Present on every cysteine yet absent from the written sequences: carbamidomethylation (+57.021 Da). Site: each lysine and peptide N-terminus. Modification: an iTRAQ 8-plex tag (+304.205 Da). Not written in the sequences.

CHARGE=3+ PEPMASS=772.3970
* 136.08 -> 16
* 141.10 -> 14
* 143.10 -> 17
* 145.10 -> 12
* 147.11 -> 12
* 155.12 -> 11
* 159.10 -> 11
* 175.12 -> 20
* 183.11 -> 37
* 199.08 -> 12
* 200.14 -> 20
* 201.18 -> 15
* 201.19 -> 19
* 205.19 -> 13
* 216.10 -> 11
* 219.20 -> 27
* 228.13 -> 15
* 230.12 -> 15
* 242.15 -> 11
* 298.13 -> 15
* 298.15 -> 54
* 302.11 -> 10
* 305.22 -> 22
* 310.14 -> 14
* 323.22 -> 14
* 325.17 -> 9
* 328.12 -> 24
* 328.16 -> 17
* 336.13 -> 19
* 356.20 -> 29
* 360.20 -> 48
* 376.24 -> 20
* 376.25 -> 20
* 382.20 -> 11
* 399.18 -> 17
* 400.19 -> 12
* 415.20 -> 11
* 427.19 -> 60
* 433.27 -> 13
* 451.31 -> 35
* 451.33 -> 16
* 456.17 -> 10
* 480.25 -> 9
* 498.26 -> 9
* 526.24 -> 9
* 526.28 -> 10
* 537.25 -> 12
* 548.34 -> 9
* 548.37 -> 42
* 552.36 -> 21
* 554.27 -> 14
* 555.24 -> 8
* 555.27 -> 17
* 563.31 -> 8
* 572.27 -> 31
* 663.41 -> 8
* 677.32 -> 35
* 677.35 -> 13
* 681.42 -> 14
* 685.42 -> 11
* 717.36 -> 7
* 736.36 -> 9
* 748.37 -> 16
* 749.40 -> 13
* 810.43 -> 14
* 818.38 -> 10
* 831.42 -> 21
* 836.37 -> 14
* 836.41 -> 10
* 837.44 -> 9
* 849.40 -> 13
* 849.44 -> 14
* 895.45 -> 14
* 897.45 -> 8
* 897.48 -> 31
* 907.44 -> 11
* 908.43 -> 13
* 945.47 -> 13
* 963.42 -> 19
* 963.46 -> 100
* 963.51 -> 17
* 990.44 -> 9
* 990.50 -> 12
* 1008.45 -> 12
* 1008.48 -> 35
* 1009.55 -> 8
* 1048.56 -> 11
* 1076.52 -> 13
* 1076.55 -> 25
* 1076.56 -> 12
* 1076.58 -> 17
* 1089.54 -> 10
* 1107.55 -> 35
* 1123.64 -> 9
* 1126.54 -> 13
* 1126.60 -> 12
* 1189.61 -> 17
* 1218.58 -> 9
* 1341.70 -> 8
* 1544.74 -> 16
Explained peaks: 451.31: y1 +K | 552.36: y2 +T | 681.42: y3 +E | 897.48: y5 +SE | 1126.60: y7 +TQ | 376.25: b1 +A | 433.27: b2 +G | 677.35: b4 +ED | 748.37: b5 +A | 849.44: b6 +T | 963.46: b7 +N | 1076.55: b8 +I | 1189.61: b9 +I | 831.42: b6-H2O | 945.47: b7-H2O | 1048.56: a8
Ranked matches:
* AGEDATNIITQSEETK (prob. 99%)
Precursor error: -18.2 ppm; Share of listed intensity explained: 22%; Bond coverage: 12 of 15; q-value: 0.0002; Protein: serine--tRNA ligase (Ahy_B06g084586, A0A444YSC0); Location: 69-84; Organism: Arachis hypogaea; Residues whose order the peaks leave open: E3-D4, T10-Q11, S12-E13

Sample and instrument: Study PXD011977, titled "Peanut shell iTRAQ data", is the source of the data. Sample species: Arachis hypogaea. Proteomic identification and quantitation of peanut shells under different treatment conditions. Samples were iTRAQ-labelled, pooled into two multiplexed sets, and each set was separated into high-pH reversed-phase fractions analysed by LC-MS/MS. Sample details: run type: fraction series; material: shell; extract: high-pH reversed-phase peptide fraction; itraq channels: mixed treatment conditions. Proteins were proteolysed with trypsin. Tandem mass spectra were obtained on TripleTOF 5600.